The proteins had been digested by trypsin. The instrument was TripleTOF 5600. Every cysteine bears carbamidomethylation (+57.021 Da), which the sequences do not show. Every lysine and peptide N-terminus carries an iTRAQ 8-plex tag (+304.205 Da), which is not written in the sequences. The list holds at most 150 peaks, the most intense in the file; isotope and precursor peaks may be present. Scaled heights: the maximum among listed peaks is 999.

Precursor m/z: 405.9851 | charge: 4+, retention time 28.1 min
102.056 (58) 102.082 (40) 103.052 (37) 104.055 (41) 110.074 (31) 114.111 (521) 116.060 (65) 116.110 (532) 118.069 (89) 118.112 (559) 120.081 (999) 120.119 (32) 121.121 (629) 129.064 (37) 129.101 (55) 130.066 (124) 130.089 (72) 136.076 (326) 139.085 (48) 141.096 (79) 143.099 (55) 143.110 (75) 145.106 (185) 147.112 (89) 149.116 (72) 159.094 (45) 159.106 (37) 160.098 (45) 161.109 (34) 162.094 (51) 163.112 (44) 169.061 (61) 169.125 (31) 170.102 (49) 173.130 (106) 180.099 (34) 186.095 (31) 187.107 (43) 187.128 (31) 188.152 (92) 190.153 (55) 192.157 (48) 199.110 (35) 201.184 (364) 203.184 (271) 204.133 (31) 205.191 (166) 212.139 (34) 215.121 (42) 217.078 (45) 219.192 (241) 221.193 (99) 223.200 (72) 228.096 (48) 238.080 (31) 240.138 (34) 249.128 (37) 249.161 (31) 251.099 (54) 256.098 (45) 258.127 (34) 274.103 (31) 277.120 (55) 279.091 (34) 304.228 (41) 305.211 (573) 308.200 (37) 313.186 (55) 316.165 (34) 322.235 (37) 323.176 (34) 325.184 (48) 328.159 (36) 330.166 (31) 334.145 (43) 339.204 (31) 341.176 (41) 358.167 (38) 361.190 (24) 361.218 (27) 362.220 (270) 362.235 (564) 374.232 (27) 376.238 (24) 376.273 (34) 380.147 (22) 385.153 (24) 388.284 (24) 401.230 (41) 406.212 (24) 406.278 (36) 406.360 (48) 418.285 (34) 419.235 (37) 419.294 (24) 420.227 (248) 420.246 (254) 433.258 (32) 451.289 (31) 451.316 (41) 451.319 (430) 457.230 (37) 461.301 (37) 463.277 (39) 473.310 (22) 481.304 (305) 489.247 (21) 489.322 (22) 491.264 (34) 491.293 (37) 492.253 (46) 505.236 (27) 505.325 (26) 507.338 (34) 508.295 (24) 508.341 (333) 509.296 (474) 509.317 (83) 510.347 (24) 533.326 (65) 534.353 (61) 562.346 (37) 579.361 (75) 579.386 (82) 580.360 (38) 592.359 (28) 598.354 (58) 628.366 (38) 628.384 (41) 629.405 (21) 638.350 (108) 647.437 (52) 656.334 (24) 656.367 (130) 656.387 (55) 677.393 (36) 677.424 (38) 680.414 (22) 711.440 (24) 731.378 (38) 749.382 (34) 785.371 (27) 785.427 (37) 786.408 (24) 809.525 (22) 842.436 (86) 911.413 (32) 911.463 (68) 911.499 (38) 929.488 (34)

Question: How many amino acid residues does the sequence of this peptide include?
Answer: Residues: 10.

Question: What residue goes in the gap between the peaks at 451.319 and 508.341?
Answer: Between the peaks lies a gap of 57.022, matching glycine (G), for which the residue mass is 57.021.

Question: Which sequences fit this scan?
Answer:
1. GFFEGSIAGK, probability 0.99

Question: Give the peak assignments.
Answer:
immonium E: 102.056
tag reporter: 114.111
tag reporter: 116.110
tag reporter: 118.112
tag reporter: 120.119
tag reporter: 121.121
EGS internal: 274.103
tag ion: 305.211
b1: 362.235
y1: 451.319
a2: 481.304
b2-H2O: 491.293
y2: 508.341
b2: 509.296
y3-NH3: 562.346
y3: 579.386
a3: 628.384
b3-H2O: 638.350
b3: 656.367
b4: 785.427
b5: 842.436
b6-H2O: 911.463

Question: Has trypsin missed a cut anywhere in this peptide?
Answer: Missed sites: 0.

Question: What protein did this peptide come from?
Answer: Coatomer subunit alpha (COPA, A0ABI7WVH3), residues 825 to 834.

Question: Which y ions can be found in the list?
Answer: y1, y2 and y3.

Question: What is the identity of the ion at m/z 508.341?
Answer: The peak at m/z 508.341 is assigned to y2, which represents the last 2 residues (GK), charge 1+.